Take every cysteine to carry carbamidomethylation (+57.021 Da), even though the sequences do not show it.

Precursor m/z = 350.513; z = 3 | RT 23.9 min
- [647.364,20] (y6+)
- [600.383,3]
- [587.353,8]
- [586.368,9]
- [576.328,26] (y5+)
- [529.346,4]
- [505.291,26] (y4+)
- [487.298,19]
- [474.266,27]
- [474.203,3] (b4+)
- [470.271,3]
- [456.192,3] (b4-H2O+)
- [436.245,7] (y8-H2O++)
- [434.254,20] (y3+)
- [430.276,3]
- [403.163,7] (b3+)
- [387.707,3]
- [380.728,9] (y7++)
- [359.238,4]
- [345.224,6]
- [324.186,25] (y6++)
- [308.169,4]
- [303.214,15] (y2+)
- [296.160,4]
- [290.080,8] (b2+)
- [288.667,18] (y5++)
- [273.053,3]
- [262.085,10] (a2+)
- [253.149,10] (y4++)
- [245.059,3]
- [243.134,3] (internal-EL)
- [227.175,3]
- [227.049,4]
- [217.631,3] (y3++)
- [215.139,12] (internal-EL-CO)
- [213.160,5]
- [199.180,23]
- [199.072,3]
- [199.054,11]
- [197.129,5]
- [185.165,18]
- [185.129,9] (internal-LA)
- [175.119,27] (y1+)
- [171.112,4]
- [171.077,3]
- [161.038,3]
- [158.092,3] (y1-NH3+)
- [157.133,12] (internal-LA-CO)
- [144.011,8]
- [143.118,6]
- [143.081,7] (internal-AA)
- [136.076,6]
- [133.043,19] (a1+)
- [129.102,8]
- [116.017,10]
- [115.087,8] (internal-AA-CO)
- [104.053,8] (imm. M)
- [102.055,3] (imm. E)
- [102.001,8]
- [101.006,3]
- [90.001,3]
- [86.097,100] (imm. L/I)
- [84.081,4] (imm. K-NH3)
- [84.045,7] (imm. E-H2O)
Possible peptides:
  CELAAAMKR - very strong
Mods: only the fixed ones
Theoretical neutral mass: 1048.5158 Da
Intensity explained: 65%
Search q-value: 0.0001
From protein: Lysozyme C (LYZ, P00698)
Position in protein: 24-32
Taxon: Gallus gallus
Precursor neutral mass: 1048.517 Da

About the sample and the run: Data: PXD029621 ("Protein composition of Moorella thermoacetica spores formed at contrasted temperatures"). Organism of origin: Moorella thermoacetica ATCC 39073. Recorded for this sample: strain: ATCC 39073; material: spores; treatment: sporulation at 55 °C; medium: meat liver agar; extract: total spore protein extract. Protein cleavage by trypsin. Acquisition details: instrument Exactive Plus, fragmentation HCD.